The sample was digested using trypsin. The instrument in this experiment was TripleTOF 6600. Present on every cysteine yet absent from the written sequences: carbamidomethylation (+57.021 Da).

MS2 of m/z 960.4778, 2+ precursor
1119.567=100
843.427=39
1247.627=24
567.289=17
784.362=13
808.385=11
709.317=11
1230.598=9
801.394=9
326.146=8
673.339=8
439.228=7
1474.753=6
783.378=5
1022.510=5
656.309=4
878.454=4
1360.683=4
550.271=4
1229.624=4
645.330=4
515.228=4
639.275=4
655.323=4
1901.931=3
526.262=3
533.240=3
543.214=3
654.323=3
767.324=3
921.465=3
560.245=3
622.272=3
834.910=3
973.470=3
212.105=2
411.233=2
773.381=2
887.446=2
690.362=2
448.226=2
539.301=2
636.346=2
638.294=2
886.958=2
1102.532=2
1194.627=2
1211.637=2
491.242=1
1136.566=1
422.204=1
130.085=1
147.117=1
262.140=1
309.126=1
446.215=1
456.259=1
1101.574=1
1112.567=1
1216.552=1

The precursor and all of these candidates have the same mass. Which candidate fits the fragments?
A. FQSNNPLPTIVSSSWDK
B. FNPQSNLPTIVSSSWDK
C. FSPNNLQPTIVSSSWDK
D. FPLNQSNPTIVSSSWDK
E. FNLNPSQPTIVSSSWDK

C, namely FSPNNLQPTIVSSSWDK. Match counts for b and y ions: 12 for A, 12 for B, 17 for C, 12 for D and 15 for E.

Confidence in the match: 99%
What each peak is:
  130.085 y1-NH3
  212.105 internal PN
  262.140 y2
  326.146 internal PNN
  439.228 internal PNNL
  448.226 y3
  543.214 b5-NH3
  560.245 b5
  567.289 internal PNNLQ
  622.272 y5
  645.330 a6
  655.323 b6-H2O
  656.309 b6-NH3
  673.339 b6
  709.317 y6
  783.378 b7-H2O
  784.362 b7-NH3
  801.394 b7
  808.385 y7
  834.910 y15-NH3++
  843.427 y15++
  886.958 y16++
  921.465 y8
  1022.510 y9
  1101.574 y10-H2O
  1102.532 y10-NH3
  1112.567 b10
  1119.567 y10
  1194.627 b11-NH3
  1211.637 b11
  1229.624 y11-H2O
  1230.598 y11-NH3
  1247.627 y11
  1474.753 y13